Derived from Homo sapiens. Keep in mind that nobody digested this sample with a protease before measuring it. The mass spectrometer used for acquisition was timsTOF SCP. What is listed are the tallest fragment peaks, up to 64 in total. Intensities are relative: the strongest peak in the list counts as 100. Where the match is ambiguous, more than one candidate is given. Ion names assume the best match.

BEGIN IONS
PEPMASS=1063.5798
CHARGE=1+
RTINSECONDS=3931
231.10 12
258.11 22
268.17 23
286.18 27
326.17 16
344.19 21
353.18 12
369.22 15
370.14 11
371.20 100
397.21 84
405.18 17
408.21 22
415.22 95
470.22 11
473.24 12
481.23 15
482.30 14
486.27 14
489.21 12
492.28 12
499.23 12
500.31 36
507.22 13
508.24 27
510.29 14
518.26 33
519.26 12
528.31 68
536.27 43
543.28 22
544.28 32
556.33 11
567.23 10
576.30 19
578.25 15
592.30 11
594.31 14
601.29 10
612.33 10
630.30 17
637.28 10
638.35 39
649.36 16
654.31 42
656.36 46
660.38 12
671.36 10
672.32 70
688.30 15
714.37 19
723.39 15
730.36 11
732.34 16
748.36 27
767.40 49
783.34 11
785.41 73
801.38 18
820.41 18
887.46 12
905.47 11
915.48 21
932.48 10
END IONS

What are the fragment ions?
- 408.21: y3 +EFI
- 536.27: y4 +Q
- 649.36: y5 +I
- 286.18: b3 +ALT
- 415.22: b4 +E
- 528.31: b5 +I
- 656.36: b6 +Q
- 785.41: b7 +E
- 932.48: b8 +F
- 518.26: y4-H2O
- 397.21: b4-H2O
- 510.29: b5-H2O
- 767.40: b7-H2O
- 500.31: a5
- 231.10: TE internal
- 258.11: QE internal
- 326.17: LTE-H2O internal
- 344.19: LTE internal
- 353.18: EIQ-H2O internal
- 371.20: EIQ internal
- 405.18: QEF internal
- 519.26: y4-H2O M+1

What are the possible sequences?
ALTEIQEFI, probability 99%

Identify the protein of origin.
DNA-dependent protein kinase catalytic subunit (PRKDC, P78527), residues 3134 to 3142.

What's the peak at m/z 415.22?
m/z 415.22 is b4: the first 4 residues (ALTE), charge 1+.